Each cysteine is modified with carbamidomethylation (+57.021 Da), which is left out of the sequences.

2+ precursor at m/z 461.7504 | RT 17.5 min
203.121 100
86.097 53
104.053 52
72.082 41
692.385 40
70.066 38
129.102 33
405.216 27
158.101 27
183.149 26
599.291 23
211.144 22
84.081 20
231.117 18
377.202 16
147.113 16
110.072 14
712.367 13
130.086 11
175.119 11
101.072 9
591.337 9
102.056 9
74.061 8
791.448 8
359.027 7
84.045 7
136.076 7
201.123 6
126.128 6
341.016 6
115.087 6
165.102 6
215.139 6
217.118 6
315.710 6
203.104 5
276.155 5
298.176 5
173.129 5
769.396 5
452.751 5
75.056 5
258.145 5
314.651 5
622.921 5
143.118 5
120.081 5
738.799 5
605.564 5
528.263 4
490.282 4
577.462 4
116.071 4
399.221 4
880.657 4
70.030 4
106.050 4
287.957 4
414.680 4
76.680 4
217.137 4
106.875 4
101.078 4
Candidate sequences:
  MVTTITEK (prob. 99%)
Formula: C39H71N9O14S
Calculated mass: 921.4841 Da
Mass error: +2.3 ppm
Explained intensity: 58%
Source protein: ABC transporter substrate binding protein (ANACAC_00294, B0M9S1)
Position in protein: 329-336
Residues whose order the peaks leave open: none
Fragment assignments:
  203.121 a2
  86.097 immonium L/I
  104.053 immonium M
  72.082 immonium V
  692.385 y6
  129.102 y1-H2O
  84.081 immonium K-NH3
  231.117 b2
  377.202 y3
  147.113 y1
  130.086 y1-NH3
  591.337 y5
  102.056 immonium E
  74.061 immonium T
  791.448 y7
  84.045 immonium E-H2O
  201.123 internal-VT
  215.139 internal-TI
  203.104 internal-TT
  276.155 y2
  173.129 internal-VT-CO
  452.751 precursor-H2O²⁺
  258.145 y2-H2O
  490.282 y4

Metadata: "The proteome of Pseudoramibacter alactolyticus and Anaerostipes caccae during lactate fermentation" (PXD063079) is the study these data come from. Organisms in this study: Anaerostipes caccae and Pseudoramibacter alactolyticus. enzyme=trypsin. The fragmentation method was HCD, and the measurements were made on Q Exactive.